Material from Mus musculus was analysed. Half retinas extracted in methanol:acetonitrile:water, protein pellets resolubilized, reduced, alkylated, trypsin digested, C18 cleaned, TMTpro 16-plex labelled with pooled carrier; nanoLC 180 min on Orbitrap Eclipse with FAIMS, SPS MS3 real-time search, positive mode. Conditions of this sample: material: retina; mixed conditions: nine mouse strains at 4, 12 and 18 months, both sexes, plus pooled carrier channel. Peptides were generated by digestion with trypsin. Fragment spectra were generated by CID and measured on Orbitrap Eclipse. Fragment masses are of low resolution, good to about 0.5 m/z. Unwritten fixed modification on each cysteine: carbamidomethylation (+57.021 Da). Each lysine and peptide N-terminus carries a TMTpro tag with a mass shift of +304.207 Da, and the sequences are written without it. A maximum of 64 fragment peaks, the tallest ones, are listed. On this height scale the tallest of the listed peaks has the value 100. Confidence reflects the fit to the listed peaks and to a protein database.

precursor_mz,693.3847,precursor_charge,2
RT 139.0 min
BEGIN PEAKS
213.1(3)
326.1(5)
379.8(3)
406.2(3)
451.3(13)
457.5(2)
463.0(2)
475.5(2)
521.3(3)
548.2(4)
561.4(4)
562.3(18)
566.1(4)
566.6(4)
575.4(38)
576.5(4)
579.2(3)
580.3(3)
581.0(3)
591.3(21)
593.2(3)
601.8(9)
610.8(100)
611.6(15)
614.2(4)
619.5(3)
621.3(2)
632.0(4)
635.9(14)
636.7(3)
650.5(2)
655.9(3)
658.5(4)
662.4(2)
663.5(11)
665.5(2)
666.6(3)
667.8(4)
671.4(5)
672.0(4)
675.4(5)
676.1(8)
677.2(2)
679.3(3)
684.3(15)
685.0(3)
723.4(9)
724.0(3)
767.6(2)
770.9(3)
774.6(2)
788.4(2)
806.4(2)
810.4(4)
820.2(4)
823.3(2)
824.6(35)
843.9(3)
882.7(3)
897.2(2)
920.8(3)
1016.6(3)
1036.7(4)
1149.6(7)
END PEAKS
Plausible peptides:
- TGLFTPDLAF: near certain
PTMs: only the fixed ones
Formula: C60[13C]7H101N11[15N]2O18
Theoretical neutral mass: 1384.7563 Da
Precursor error: -1.1 ppm
Matched intensity: 23%
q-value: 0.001
Neutral mass: 1384.755 Da
Matched peaks: b1 at 406.2 | a3 at 548.2 | y5 at 562.3 | y6 at 663.5 | parent-18^2 at 684.3 | b4 at 723.4 | y7 at 810.4 | b5 at 824.6 | b7 at 1036.7 | b8 at 1149.6